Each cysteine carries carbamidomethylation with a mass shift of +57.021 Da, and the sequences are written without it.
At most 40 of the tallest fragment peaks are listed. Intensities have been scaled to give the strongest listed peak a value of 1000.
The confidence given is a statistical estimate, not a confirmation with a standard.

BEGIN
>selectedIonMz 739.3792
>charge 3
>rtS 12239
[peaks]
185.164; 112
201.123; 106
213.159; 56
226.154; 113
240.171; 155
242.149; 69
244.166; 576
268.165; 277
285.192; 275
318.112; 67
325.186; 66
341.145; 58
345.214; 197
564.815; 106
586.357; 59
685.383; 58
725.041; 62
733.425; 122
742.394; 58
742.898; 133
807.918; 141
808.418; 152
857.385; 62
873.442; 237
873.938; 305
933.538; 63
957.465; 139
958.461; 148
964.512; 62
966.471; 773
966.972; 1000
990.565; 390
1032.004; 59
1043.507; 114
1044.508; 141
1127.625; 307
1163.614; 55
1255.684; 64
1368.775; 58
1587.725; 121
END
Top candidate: (carb)-LKGEMMDLQHGSLFLQTPK
How sure: 0.98
Modifications: carbamylation on the N-terminus
Elemental formula: C97H158N26O29S2
Calculated monoisotopic mass: 2215.1129 Da
Backbone bonds with an ion: 13 of 18
Protein match: L-lactate dehydrogenase B chain (LDHB, P07195)
Protein positions: 59-77
Labelled peaks: 201.12 [internal SL] | 226.15 [y2-H2O] | 242.15 [internal LQ] | 244.17 [y2] | 268.17 [b2-NH3] | 285.19 [b2] | 318.11 [internal GEM] | 325.19 [b3-NH3] | 345.21 [y3] | 586.36 [y5] | 733.43 [y6] | 742.39 [y13 2+] | 807.92 [y14 2+] | 808.42 [y14 2+ isotope] | 873.44 [y15 2+] | 873.94 [y15 2+ isotope] | 933.54 [y8] | 957.47 [y17-H2O 2+] | 966.47 [y17 2+] | 966.97 [y17 2+ isotope] | 990.57 [y9] | 1127.63 [y10] | 1255.68 [y11] | 1368.78 [y12]

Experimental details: Origin (species): Homo sapiens. Conditions of this sample: strain: LoVo. The digesting enzyme was trypsin. Fragmented using HCD.